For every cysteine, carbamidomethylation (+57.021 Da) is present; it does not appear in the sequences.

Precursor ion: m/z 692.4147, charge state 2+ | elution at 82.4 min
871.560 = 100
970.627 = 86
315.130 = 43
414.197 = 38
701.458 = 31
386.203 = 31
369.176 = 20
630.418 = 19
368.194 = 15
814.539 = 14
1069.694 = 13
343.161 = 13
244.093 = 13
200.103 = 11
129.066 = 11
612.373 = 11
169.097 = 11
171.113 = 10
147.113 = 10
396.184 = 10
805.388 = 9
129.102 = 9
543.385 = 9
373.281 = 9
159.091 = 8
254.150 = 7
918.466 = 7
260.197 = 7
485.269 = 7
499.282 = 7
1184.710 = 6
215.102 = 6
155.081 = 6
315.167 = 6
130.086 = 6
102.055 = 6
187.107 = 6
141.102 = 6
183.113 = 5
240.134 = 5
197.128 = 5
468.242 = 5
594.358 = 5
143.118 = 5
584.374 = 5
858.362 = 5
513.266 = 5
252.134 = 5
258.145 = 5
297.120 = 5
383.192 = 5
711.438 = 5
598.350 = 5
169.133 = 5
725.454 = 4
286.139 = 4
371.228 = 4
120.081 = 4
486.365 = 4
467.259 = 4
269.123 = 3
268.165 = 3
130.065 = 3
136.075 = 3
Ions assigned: 129.066 = b2 | 129.102 = y1-H2O | 130.086 = y1-NH3 | 143.118 = internal-GL-CO | 147.113 = y1 | 171.113 = internal-GL | 187.107 = internal-DV-CO | 200.103 = b3 | 215.102 = internal-DV | 240.134 = internal-SGL-H2O | 244.093 = internal-GAD | 258.145 = internal-SGL | 260.197 = y2 | 286.139 = internal-ADV | 297.120 = b4-H2O | 315.130 = b4 | 343.161 = internal-GADV | 371.228 = internal-SGLL | 373.281 = y3 | 386.203 = a5 | 396.184 = b5-H2O | 414.197 = b5 | 485.269 = a6 | 486.365 = y4 | 513.266 = b6 | 543.385 = y5 | 630.418 = y6 | 701.458 = y7 | 814.539 = y8 | 871.560 = y9 | 970.627 = y10 | 1069.694 = y11
Candidate peptides:
* AGADVVGLASGLLLK, 99%
Modified residues: none
Chemical formula: C62H110N16O19
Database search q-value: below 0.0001
Protein match: Dihydroorotate dehydrogenase (fumarate) (SMACR_05569, A0A8S8ZEF4)
Protein positions: 340-354
Organism: Sordaria macrospora
Precursor neutral mass: 1382.815 Da

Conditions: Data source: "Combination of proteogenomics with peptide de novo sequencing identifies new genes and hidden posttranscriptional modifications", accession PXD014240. The specimen is from Sordaria macrospora. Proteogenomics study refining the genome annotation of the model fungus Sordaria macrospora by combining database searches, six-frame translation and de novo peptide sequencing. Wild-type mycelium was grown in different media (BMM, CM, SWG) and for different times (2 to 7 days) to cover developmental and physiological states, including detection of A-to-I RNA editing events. Experimental condition: strain: R19027 (wild type); genotype: wild type; genome: PRJNA391581; material: mycelium; time: 7 days; medium: BMM liquid medium; method: trypsin digestion, pH 8. Digestion of the proteins employed trypsin.